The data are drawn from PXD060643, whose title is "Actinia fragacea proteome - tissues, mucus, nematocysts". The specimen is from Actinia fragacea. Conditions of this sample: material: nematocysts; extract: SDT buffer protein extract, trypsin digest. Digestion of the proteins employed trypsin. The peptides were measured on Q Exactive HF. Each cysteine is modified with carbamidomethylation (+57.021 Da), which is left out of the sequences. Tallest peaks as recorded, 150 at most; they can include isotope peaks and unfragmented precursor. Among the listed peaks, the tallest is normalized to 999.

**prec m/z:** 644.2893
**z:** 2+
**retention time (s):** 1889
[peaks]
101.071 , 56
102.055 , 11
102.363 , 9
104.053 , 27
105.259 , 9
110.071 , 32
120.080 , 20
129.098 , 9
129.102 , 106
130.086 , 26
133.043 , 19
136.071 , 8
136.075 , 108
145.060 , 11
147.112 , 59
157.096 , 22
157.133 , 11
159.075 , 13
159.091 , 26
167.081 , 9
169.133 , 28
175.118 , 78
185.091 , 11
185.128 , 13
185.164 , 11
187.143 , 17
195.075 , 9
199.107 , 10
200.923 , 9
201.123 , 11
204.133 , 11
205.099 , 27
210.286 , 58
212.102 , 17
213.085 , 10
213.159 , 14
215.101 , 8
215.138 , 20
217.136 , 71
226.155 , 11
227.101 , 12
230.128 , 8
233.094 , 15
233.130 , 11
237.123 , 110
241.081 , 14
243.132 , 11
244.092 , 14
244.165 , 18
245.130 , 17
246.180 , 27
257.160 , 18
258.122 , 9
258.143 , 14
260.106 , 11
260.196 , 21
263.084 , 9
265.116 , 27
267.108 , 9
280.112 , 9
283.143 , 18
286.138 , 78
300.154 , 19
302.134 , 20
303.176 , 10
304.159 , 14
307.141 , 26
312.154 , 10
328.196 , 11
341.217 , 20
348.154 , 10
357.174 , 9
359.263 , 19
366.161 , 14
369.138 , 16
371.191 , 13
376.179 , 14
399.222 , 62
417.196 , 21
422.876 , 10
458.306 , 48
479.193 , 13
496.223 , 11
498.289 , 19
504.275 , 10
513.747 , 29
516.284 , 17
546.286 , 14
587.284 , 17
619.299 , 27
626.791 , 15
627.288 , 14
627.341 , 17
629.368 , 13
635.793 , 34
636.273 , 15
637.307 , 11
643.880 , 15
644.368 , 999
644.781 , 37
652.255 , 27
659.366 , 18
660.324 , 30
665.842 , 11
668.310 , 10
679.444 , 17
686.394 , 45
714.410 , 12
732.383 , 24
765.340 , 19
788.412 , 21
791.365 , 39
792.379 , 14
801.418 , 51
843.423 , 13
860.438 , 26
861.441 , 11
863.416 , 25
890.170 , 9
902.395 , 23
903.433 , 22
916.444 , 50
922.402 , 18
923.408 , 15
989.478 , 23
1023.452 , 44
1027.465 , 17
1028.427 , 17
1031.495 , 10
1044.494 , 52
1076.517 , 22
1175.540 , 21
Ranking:
1) TYTMMGVQNDK (very high, 99%)
PTMs: none; Elemental formula: C53H86N14O19S2; Monoisotopic mass: 1286.5635 Da; Mass error: +0.4 ppm; Explained intensity: 18%; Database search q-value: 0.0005
Peak identities: 101.071 imm Q | 104.053 imm M | 129.102 y1-H2O | 130.086 y1-NH3 | 136.075 imm Y | 147.112 y1 | 237.123 a2 | 265.116 b2 | 348.154 b3-H2O | 366.161 b3 | 376.179 y3 | 479.193 b4-H2O | 660.324 y6 | 791.365 y7 | 922.402 y8 | 923.408 y8 M+1 | 1023.452 y9